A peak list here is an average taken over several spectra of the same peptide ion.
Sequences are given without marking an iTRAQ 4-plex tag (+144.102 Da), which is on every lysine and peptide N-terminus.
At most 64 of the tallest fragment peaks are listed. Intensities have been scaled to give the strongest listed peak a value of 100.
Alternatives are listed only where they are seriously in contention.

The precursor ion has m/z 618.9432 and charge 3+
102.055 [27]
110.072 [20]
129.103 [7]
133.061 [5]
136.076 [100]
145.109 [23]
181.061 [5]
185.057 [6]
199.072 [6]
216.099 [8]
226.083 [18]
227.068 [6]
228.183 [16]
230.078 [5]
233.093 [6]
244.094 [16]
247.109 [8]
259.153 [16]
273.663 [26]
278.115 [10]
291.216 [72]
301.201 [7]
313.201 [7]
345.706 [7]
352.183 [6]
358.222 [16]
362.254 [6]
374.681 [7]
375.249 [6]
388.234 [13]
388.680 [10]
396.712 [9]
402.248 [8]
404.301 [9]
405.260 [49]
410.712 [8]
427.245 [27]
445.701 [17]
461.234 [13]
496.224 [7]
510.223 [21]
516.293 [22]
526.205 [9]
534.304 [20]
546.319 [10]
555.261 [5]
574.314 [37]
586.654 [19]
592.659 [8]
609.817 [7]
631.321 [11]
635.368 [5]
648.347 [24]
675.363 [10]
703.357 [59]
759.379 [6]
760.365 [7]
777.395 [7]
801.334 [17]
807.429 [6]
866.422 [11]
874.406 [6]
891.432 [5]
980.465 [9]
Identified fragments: 291.216 [y1 +K], 405.260 [y2 +N], 534.304 [y3 +E], 648.347 [y4 +N], 777.395 [y5 +E], 891.432 [y6 +N], 259.153 [b1 +N], 358.222 [b2 +V], 801.334 [b5 +S(+79.97)FE], 388.234 [y2-NH3], 516.293 [y3-H2O], 631.321 [y4-NH3], 759.379 [y5-H2O], 760.365 [y5-NH3], 874.406 [y6-NH3], 427.245 [b3-H3PO4], 574.314 [b4-H3PO4], 703.357 [b5-H3PO4], 866.422 [b6-H3PO4], 980.465 [b7-H3PO4], 216.099 [internal NE-CO], 226.083 [internal NE-H2O], 244.094 [internal NE], 278.115 [internal YN], 102.055 [Imm-E], 136.076 [Imm-Y], 145.109 [intact tag]
Peptide candidates:
1) NVS(+79.97)FEYNENENK	99%
Mods: phosphorylation on S3 | Elemental formula: C71[13C]6H116N19[15N]2O30P | Calculated monoisotopic mass: 1853.8077 Da | Share of listed intensity explained: 65%

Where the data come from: The specimen is from Plasmodium falciparum. Fragmentation by HCD.